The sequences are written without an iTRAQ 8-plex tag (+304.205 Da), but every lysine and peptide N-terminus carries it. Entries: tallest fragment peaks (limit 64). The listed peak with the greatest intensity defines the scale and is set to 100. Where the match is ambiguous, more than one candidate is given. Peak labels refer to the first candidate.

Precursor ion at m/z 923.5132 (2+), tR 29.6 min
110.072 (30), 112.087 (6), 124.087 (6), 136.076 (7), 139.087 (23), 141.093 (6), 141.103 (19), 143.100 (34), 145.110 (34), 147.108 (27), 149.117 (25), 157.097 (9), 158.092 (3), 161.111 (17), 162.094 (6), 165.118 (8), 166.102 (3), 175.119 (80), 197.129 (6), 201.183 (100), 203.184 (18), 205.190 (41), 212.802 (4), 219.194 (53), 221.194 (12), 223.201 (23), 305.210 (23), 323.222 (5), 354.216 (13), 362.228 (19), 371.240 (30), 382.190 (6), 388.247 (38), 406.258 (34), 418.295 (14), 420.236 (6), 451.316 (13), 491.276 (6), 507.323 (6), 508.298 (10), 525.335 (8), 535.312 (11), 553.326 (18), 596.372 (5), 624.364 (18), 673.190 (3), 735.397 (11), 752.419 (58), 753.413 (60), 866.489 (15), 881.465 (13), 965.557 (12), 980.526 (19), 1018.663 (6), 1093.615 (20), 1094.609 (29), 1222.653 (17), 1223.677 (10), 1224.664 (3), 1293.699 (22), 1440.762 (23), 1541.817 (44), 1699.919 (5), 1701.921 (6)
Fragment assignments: 175.119 (y1 +R), 371.240 (y3 +PV), 508.298 (y4 +H), 752.419 (y6 +PF), 881.465 (y7 +E), 980.526 (y8 +V), 1093.615 (y9 +I), 1222.653 (y10 +E), 1293.699 (y11 +A), 1440.762 (y12 +F), 406.258 (b1 +T), 553.326 (b2 +F), 624.364 (b3 +A), 753.413 (b4 +E), 866.489 (b5 +I), 965.557 (b6 +V), 1094.609 (b7 +E), 158.092 (y1-17), 354.216 (y3-17), 491.276 (y4-17), 535.312 (b2-18), 735.397 (b4-18), 525.335 (a2), 596.372 (a3), 197.129 (int(PV)), 382.190 (int(PFH)), 110.072 (Imm-H), 112.087 (Imm-R-17), 305.210 (cleaved tag)
Candidates:
1. TFAEIVEPFHPVR - almost certain, 99%
Modified residues: only the fixed ones | Theoretical neutral mass: 1845.0092 Da | Precursor error: +1.4 ppm | Explained intensity: 48% | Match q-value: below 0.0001 | Organism: Acanthochromis polyacanthus | Observed mass: 1845.012 Da

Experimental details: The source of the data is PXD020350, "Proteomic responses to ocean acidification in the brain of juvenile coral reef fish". Origin (species): Acanthochromis polyacanthus. The sample: material: whole brain; time: juvenile, 5 weeks old; extract: protein, tryptic peptides, SCX fractionated; mixed channels: control and elevated CO2 (short-term, long-term, inter-generational) for sensitive and tolerant parental phenotypes. Enzyme used for proteolysis: trypsin. Instrument | Q Exactive HF.